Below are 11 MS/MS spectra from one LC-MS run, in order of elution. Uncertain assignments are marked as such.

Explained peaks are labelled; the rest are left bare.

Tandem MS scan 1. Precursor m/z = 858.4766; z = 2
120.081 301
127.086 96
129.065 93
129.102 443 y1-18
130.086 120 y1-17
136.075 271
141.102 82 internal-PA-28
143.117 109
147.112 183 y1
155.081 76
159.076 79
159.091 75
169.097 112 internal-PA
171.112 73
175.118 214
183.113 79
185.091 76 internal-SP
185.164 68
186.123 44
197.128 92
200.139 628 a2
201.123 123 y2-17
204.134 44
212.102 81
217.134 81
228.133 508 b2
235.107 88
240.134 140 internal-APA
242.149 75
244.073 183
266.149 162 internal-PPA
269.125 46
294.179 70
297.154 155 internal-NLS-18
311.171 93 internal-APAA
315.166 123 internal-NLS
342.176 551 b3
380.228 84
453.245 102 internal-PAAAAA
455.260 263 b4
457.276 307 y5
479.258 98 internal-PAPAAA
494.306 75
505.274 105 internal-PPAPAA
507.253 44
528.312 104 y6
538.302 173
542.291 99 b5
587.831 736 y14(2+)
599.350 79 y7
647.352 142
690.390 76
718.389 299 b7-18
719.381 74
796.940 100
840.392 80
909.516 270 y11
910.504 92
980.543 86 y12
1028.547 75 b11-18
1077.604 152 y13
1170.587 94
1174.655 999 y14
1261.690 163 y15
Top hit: [+57.0215]-GLNLSPPAPAAAAAPAAAK (70%)
Measured neutral mass: 1714.939 Da

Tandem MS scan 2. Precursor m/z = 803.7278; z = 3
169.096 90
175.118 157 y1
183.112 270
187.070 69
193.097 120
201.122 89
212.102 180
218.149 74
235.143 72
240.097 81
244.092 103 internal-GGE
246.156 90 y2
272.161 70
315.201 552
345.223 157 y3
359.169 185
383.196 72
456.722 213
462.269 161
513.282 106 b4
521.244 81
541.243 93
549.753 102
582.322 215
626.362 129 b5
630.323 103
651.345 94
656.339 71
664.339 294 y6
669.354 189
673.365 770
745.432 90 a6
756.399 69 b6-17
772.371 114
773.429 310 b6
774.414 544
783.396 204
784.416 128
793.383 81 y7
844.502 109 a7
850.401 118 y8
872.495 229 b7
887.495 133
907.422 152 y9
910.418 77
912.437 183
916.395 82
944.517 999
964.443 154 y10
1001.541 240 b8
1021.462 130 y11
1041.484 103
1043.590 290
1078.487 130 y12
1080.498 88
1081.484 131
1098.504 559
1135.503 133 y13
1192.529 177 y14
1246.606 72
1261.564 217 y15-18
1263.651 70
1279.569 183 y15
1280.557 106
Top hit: LRNELFVEQSGGGGGGGEGFDVAR selected as M+1 (99%)
Explained intensity: 31%
Measured neutral mass: 2408.162 Da (M+1 peak)

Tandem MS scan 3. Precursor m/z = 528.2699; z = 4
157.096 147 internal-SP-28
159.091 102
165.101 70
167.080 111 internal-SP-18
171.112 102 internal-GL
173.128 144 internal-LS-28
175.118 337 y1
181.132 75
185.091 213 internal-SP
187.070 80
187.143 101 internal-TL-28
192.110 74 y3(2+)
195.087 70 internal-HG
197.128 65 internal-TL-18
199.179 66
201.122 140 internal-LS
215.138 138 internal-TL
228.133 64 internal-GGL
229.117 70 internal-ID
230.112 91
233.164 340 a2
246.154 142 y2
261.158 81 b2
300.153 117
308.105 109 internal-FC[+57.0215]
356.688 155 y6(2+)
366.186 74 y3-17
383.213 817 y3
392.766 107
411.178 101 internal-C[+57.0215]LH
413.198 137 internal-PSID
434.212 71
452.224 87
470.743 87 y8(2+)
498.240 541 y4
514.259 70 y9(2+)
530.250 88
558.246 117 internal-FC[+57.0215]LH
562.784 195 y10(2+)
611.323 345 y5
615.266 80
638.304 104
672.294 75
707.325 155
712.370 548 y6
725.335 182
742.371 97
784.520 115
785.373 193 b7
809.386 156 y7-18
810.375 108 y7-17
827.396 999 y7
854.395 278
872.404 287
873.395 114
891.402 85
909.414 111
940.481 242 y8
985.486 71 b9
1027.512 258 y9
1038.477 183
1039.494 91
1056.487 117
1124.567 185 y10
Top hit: IFC[+57.0215]LHGGLSPSIDTLDHAR selected as M+1 (95%) / IFC[+57.0215]LHGGSLPSIDTLDHAR selected as M+1 (5%)
Explained intensity: 72%
Measured neutral mass: 2109.050 Da (M+1 peak)

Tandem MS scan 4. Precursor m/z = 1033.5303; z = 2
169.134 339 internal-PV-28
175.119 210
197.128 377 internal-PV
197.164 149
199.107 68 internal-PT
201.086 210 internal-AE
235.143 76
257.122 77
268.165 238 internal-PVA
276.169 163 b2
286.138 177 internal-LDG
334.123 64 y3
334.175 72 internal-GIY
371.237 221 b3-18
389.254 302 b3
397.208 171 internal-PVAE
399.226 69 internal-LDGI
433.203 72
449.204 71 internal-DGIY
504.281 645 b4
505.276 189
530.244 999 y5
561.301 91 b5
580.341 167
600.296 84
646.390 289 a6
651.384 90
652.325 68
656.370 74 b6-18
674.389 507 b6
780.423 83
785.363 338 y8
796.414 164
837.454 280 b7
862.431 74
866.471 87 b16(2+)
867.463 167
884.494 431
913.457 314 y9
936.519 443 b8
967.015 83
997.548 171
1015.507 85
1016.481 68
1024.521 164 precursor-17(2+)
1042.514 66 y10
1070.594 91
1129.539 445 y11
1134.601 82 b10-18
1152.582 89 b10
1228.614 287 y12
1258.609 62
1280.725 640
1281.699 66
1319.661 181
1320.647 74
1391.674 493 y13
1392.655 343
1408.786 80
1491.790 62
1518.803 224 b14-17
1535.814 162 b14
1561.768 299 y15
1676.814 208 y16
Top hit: KFLDGIYVSEKGPTPVAED selected as M+1 (99%)
Explained intensity: 69%
Measured neutral mass: 2065.046 Da (M+1 peak)

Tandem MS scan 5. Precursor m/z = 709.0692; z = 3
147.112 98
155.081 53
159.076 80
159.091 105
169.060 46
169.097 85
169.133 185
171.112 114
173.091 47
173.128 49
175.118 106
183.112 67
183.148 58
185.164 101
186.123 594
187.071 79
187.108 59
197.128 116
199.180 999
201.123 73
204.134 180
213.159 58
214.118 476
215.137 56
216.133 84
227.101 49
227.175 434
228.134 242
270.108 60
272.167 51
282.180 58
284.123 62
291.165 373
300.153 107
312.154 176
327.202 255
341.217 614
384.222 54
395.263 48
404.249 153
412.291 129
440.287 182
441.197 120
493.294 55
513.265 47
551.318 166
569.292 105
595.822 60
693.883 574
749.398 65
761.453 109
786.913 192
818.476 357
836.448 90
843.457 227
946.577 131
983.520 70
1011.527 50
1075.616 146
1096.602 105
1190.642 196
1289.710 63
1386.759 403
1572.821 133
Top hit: no peptide assigned
Measured neutral mass: 2124.186 Da

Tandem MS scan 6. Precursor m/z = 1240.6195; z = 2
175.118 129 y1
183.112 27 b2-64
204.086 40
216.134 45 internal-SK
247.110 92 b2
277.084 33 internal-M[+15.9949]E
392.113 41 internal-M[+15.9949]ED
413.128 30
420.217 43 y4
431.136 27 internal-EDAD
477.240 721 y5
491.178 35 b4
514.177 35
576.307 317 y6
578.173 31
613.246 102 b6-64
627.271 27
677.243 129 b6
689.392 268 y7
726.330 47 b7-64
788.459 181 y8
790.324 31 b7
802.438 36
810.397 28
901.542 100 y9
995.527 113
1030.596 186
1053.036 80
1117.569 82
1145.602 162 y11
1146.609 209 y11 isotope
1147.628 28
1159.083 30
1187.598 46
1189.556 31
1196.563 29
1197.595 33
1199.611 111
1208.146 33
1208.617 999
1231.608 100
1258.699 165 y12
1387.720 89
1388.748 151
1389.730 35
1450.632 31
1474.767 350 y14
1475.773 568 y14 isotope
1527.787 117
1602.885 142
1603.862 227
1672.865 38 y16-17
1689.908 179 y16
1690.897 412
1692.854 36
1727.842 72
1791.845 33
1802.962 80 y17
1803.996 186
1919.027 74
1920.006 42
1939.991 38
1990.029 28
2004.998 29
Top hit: VM[+15.9949]EDADLSKSEIDEIVLVGGSTR selected as M+1 (99%)
Explained intensity: 52%
Measured neutral mass: 2479.224 Da (M+1 peak)

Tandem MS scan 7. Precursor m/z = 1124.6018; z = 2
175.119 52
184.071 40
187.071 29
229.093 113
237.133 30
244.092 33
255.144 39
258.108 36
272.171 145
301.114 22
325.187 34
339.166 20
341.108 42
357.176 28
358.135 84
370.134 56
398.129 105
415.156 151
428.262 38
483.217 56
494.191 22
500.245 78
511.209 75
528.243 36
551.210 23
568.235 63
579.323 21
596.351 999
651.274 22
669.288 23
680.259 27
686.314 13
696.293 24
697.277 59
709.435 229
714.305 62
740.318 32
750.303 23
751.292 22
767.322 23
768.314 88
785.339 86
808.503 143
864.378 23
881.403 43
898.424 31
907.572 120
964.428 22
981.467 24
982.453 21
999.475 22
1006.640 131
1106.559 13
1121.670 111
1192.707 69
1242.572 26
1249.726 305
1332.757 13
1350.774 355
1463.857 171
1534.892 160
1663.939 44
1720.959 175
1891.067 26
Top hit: no reliable match
Measured neutral mass: 2247.189 Da

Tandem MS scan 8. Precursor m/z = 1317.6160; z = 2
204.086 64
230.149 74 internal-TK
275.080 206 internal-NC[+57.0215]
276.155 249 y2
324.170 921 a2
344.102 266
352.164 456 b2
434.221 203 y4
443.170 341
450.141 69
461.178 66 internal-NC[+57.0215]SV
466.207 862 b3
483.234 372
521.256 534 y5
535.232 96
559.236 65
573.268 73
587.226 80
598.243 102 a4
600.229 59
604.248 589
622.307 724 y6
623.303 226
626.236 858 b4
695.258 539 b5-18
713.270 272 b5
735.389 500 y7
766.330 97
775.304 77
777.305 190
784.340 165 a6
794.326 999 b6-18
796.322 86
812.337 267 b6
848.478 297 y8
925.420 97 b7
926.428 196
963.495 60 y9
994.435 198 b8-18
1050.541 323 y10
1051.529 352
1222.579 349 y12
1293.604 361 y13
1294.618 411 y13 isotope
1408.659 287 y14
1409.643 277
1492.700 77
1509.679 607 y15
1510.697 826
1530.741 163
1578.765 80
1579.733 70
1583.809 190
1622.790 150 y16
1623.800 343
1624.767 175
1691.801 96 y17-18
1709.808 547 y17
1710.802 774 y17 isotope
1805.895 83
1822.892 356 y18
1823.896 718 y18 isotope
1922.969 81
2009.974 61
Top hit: [+57.0215]-FFNC[+57.0215]SVLSITDAGDSDILTSGTKE (75%)
Measured neutral mass: 2633.217 Da

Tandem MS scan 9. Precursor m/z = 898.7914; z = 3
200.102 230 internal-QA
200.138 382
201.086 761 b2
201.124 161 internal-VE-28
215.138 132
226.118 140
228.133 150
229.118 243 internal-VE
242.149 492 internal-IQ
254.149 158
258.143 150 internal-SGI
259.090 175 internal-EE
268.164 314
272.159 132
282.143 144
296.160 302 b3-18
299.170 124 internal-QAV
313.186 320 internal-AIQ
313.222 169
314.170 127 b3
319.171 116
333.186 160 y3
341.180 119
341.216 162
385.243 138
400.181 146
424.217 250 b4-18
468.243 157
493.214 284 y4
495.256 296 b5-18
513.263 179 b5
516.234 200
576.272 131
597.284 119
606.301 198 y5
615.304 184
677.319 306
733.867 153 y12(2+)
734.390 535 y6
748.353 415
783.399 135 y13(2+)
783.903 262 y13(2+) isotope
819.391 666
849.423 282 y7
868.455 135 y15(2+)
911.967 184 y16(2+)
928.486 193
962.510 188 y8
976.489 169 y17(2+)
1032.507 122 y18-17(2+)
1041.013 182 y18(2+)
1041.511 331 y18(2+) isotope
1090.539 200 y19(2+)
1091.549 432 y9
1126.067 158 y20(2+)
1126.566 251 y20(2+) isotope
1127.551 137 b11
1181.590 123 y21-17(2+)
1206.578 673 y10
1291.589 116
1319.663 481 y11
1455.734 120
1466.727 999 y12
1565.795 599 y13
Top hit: EAIQAVEESGIVFIDEIDKIC[+57.0215]SAR selected as M+2 (99%)
Explained intensity: 69%
Measured neutral mass: 2693.352 Da (M+2 peak)

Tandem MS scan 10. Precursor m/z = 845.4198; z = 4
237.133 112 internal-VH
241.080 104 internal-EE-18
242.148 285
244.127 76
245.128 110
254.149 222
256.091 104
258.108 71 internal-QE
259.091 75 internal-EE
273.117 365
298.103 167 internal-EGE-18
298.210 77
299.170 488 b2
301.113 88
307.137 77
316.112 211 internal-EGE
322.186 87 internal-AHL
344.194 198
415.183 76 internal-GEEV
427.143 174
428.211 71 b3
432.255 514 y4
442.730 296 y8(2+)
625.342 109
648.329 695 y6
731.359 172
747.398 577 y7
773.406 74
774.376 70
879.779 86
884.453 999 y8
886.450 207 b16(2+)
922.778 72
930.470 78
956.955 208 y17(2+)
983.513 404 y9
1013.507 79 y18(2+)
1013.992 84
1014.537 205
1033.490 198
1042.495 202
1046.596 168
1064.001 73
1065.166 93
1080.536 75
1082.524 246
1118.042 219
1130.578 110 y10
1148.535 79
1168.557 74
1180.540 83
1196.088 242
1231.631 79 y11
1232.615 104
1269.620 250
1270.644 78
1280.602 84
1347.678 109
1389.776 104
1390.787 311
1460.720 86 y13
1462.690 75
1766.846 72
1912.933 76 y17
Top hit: [+57.0215]-LQEGEEVFGVAHLFASFNDTFVHVTDLSGR (25%) / LQEGEEVFGVAH[+57.0215]LFASFNDTFVHVTDLSGR (5%)
Measured neutral mass: 3377.650 Da

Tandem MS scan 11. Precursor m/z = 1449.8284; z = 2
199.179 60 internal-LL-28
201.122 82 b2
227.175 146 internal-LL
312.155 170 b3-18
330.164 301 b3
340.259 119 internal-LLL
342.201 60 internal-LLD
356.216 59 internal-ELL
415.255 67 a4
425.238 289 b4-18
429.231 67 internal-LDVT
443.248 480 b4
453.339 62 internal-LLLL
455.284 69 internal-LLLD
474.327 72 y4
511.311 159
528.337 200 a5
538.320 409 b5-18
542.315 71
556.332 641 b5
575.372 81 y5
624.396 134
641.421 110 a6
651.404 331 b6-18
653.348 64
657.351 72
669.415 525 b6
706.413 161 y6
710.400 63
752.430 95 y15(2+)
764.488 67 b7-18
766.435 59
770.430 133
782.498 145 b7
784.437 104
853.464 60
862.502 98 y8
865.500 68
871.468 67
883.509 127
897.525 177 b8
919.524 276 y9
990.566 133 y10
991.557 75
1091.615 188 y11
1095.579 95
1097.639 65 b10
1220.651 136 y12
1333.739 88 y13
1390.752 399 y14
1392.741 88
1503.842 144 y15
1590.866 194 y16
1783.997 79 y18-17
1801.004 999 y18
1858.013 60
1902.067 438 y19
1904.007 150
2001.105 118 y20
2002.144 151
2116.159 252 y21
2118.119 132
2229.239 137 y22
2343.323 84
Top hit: LSELLLLDVTPLSLGLETAGGVMTTLIK selected as M+1 (99%)
Explained intensity: 81%
Measured neutral mass: 2897.642 Da (M+1 peak)

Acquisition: The biological source of the sample is Phaeodactylum tricornutum. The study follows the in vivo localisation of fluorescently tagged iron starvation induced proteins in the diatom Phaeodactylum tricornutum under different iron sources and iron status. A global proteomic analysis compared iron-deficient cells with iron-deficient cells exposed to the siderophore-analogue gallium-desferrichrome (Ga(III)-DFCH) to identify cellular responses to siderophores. Conditions of this sample: material: cells. Proteins were proteolysed with trypsin. Which instrument? Q Exactive Plus.